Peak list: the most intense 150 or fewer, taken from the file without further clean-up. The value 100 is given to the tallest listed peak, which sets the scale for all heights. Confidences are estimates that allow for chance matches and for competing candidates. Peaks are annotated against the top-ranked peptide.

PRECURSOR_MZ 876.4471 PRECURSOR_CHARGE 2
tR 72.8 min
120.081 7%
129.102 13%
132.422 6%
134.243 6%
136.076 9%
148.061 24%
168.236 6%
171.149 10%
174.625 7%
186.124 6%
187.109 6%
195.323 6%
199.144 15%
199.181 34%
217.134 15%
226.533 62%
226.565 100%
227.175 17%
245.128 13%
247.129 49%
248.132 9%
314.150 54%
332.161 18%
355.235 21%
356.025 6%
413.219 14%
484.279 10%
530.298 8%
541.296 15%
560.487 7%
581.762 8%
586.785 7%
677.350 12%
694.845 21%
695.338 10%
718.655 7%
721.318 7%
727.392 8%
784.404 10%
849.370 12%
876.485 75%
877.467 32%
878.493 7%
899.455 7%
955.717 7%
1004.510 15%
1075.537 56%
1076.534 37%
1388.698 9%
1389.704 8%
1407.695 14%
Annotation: y1 (148.061); y2 (247.129); y6 (677.350); b2 (227.175); b3 (355.235); b4 (484.279); b9 (1004.510); b10 (1075.537); b13-H2O (1388.698); b13-H2O²⁺ (694.845); b13-NH3²⁺ (695.338); a2 (199.181); internal YAP (332.161); internal PFSVV (530.298); immonium F (120.081); immonium Y (136.076); y2 isotope (248.132); b10 isotope (1076.534); b13-H2O isotope (1389.704)
Rank 1: LLQEDGKGYAPFSVVE - high
Modified residues: none
Elemental formula: C80H122N18O26
Share of listed intensity explained: 40%
Bonds covered: 7 of 15
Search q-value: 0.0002
Protein: amidase (FOMPIDRAFT_1135903, S8F3P8)
Residues: 540-555
Precursor neutral mass: 1750.880 Da
Order taken from the database: D5-Y9, P11-V14

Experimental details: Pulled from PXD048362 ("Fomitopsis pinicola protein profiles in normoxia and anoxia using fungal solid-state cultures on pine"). Sample organism: Fomitopsis pinicola. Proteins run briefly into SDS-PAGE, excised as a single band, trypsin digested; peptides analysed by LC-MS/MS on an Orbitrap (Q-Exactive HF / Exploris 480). Proteins were subjected to digestion with trypsin. The experiment used Orbitrap Exploris 480 as its mass spectrometer.